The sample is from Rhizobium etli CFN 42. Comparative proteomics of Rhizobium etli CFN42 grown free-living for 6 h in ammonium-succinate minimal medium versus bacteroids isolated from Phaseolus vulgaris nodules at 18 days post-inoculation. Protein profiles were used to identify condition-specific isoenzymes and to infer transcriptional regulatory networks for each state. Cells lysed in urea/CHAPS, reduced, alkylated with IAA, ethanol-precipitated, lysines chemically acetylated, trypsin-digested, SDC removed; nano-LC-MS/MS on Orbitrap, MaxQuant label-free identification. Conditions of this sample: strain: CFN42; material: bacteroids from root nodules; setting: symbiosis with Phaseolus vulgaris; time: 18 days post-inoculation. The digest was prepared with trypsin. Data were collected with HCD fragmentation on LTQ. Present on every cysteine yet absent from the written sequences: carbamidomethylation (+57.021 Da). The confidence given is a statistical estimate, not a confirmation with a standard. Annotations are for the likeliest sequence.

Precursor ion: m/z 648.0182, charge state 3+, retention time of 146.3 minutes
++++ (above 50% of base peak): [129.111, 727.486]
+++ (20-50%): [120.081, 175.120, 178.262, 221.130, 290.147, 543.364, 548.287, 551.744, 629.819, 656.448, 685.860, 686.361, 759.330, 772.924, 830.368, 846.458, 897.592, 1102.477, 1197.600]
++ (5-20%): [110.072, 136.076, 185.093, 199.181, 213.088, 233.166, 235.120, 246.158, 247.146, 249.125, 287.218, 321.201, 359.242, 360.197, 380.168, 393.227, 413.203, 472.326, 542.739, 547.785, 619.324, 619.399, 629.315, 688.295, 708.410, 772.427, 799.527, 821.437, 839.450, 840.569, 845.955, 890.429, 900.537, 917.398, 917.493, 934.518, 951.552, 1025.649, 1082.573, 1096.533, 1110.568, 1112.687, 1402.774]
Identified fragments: {"175.120": "y1+", "246.158": "y2+", "359.242": "y3+", "380.168": "b7++", "472.326": "y4+", "542.739": "b11-H2O++", "543.364": "y5+", "551.744": "b11++", "656.448": "y6+", "688.295": "b6+", "727.486": "y7+", "759.330": "b7+", "830.368": "b8+", "840.569": "y8+", "897.592": "y9+", "917.398": "b9+", "1025.649": "y10+", "1102.477": "b11+", "1112.687": "y11+"}
Top candidate: DREDTAAASQGLALALIAR (confidence 0.99)
Calculated mass: 1941.0280 Da | Precursor error: +2.5 ppm | Share of listed intensity explained: 35% | Cleavages seen: 13 of 18 | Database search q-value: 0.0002 | Residues the ladder does not order: D1-A6